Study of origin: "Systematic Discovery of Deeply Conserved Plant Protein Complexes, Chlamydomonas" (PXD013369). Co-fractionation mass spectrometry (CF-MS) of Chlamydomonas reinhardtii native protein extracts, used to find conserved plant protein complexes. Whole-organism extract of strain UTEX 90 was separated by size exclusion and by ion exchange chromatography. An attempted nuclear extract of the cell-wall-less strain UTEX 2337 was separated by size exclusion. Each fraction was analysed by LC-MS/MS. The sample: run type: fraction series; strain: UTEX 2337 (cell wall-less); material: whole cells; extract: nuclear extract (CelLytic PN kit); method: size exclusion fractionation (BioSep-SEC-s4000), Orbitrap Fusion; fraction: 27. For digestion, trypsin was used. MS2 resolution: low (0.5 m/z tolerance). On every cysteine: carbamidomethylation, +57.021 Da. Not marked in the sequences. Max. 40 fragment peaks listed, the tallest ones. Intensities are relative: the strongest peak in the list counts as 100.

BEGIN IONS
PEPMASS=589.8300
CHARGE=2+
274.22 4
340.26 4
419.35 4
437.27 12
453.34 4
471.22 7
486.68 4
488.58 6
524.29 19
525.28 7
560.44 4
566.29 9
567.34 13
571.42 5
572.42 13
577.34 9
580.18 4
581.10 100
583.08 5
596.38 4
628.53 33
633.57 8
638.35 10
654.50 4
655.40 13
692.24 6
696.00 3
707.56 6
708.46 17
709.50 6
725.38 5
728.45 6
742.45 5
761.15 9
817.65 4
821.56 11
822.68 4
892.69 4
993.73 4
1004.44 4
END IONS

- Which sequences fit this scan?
  ANTALLASYVR, 0.99

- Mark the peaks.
  y2 274.22
b4-H2O 340.26
y3-H2O 419.35
y3 437.27
b5-H2O 453.34
b5 471.22
y4 524.29
y4 iso1 525.28
b6-H2O 566.29
b6-NH3 567.34
y5-H2O 577.34
p-H2O++ 581.10
b7-NH3 638.35
b7 655.40
y6 708.46
y6 iso1 709.50
b8-NH3 725.38
b8 742.45
y7 821.56
y7 iso1 822.68
y9 993.73
b10 1004.44

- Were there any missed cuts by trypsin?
  No site was missed.

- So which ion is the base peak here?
  That peak, m/z 581.10, is p-H2O++: the whole peptide after loss of water.

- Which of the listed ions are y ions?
  y2, y3, y4, y6, y7 and y9.